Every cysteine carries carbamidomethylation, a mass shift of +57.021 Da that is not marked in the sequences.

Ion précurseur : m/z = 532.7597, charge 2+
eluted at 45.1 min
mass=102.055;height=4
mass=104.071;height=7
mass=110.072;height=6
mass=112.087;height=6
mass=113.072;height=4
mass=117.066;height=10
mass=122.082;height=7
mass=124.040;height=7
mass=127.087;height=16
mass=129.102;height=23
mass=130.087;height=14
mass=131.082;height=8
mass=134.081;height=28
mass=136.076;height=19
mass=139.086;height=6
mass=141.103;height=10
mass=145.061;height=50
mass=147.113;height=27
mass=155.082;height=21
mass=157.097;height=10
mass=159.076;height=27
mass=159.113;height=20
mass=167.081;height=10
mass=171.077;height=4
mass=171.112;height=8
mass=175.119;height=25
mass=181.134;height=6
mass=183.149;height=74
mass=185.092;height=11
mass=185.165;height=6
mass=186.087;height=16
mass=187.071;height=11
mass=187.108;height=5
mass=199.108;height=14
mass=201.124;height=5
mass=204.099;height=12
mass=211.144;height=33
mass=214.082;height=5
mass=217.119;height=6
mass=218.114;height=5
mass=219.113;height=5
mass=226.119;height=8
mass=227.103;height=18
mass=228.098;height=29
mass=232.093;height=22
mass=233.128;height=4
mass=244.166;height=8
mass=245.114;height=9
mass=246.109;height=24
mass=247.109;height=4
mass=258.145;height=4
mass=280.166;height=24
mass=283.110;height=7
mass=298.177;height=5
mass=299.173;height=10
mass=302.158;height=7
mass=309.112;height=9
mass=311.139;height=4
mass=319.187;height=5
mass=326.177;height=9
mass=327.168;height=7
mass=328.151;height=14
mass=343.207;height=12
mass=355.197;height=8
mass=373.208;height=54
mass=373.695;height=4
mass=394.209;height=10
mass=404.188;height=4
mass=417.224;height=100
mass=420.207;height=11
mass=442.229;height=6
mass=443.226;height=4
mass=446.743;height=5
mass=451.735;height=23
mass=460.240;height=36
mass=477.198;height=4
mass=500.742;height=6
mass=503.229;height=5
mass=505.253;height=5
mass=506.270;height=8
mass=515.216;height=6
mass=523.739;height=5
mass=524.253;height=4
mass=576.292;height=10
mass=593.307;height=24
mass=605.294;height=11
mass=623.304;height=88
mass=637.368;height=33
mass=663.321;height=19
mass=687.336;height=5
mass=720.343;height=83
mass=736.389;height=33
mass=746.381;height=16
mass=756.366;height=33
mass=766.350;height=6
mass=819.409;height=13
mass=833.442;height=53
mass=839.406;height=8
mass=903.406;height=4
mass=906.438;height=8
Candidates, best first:
1. TGSVGSW[Oxidation]GAAR (70%)
Peaks accounted for: 720.343 = y7; 228.098 = b3-H2O; 159.076 = b2; 175.119 = y1; 246.109 = b3; 663.321 = y6; 819.409 = y8; 576.292 = y5; 131.082 = a2; 906.438 = y9; 327.168 = b4-H2O; 112.087 = R-NH3 immonium; 218.114 = a3

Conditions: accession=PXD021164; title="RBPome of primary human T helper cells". Sample origin: Homo sapiens. Sample details: material: induced regulatory CD4+ T cells; treatment: UV crosslinking; extract: oligo-dT RNA interactome capture eluate, RNase treated. Digestion of the proteins employed trypsin. The instrument was Q Exactive HF, and the fragmentation method was HCD.